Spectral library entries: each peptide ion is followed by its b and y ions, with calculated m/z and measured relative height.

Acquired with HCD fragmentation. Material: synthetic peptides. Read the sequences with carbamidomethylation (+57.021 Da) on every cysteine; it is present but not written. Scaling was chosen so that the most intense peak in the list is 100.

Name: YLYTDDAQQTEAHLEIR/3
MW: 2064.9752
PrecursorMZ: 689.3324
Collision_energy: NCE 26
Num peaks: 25
175.119 3 y1
277.155 38 b2
288.203 8 y2
334.198 1 y5^2
369.716 1 y6^2
417.246 4 y3
440.218 5 b3
484.762 1 y8^2
530.330 4 y4
541.266 1 b4
548.791 2 y9^2
612.820 3 y10^2
648.339 10 y11^2
656.293 1 b5
667.389 6 y5
705.852 10 y12^2
738.426 6 y6
763.366 25 y13^2
813.890 46 y14^2
867.468 5 y7
895.421 100 y15^2
951.963 9 y16^2
968.516 8 y8
1096.575 5 y9
1224.633 2 y10

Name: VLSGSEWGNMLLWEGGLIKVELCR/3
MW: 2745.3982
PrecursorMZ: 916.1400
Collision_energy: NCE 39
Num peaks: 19
175.119 48 y1
213.160 53 b2
335.150 11 y2
448.234 40 y3
459.266 9 y7^2
572.829 15 y10^2
577.276 35 y4
637.350 9 y11^2
676.345 55 y5
730.390 18 y12^2
759.367 8 b7
804.440 63 y6
917.524 30 y7
1087.629 21 y9
1144.651 100 y10
1273.693 60 y11
1459.773 83 y12
1572.857 40 y13
1685.941 9 y14

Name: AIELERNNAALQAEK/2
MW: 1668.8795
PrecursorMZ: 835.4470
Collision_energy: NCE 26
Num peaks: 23
147.113 43 y1
185.128 13 b2
276.155 31 y2
314.171 17 b3
347.193 61 y3
475.251 42 y4
541.783 35 b10^2
557.802 11 y10^2
588.335 42 y5
598.325 12 b11^2
659.372 27 y6
662.354 27 b12^2
678.865 35 y12^2
697.873 42 b13^2
743.386 26 y13^2
826.442 55 b7
940.485 11 b8
1011.522 37 b9
1082.559 76 b10
1195.643 100 b11
1323.702 63 b12
1394.739 25 b13
1523.781 33 b14

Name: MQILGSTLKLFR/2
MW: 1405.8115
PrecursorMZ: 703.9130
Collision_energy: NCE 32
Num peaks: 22
175.119 6 y1
260.106 100 b2
322.187 5 y2
373.190 40 b3
389.253 1 y6^2
432.769 1 y7^2
435.271 5 y3
461.279 5 y8^2
486.274 3 b4
517.821 13 y9^2
543.296 1 b5
563.366 6 y4
574.364 12 y10^2
638.393 4 y11^2
676.450 6 y5
777.498 8 y6
864.530 14 y7
921.552 81 y8
1034.636 69 y9
1085.639 1 b10
1147.720 49 y10
1275.778 2 y11

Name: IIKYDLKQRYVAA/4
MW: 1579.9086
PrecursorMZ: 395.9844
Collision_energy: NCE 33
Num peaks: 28
161.092 82 y2
227.175 44 b2
260.160 5 y3
317.184 6 b5^2
355.270 7 b3
373.726 8 b6^2
386.905 14 b9^3
418.243 16 y7^2
441.259 12 b10^3
452.254 5 y11^3
474.282 9 b11^3
474.785 21 y8^2
518.334 9 b4
532.298 9 y9^2
579.325 10 y5
579.853 23 b9^2
613.830 25 y10^2
633.361 100 b5
661.385 9 b10^2
677.878 32 y11^2
707.383 28 y6
710.919 3 b11^2
746.438 27 b12^2
746.445 27 b6
835.478 10 y7
948.562 6 y8
1063.589 7 y9
1226.653 4 y10

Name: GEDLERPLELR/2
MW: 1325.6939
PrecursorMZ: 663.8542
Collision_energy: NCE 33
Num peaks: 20
175.119 60 y1
187.071 17 b2
288.203 71 y2
302.098 33 b3
314.195 2 y5^2
392.245 38 y6^2
415.182 6 b4
417.246 5 y3
456.767 5 y7^2
513.309 100 y8^2
520.256 2 b9^2
530.330 2 y4
544.225 3 b5
570.822 58 y9^2
627.382 61 y5
635.344 3 y10^2
700.326 21 b6
910.463 6 b8
1039.505 54 b9
1152.589 15 b10